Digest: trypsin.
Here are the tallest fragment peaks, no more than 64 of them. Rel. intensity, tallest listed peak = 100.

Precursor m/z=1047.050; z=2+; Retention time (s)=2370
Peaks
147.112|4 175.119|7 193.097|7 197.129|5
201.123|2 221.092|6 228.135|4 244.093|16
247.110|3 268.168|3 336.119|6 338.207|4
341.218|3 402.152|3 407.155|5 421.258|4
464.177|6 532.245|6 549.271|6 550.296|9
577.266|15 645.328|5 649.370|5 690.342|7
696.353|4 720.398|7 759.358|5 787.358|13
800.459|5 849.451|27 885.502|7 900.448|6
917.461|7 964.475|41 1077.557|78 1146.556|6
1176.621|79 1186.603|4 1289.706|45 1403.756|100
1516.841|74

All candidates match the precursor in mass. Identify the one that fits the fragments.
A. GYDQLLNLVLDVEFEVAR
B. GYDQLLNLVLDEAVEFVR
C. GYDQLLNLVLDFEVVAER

B fits best. A count of matched b and y ions gives 14 for A, 18 for B and 14 for C.

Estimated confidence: 99%
Explained peaks: y12 1403.756; y10 1176.621; y9 1077.557; y13 1516.841; y11 1289.706; y8 964.475; y7 849.451; internal DQ 244.093; b5 577.266; b7-NH3 787.358; y4 550.296; b6 690.342; y1 175.119; y6 720.398; a2 193.097; b8 917.461; b4 464.177; b8-NH3 900.448; a5 549.271; b2 221.092; b3 336.119; y5 649.370; internal YDQ 407.155; internal LN 228.135; y3 421.258; internal LLN 341.218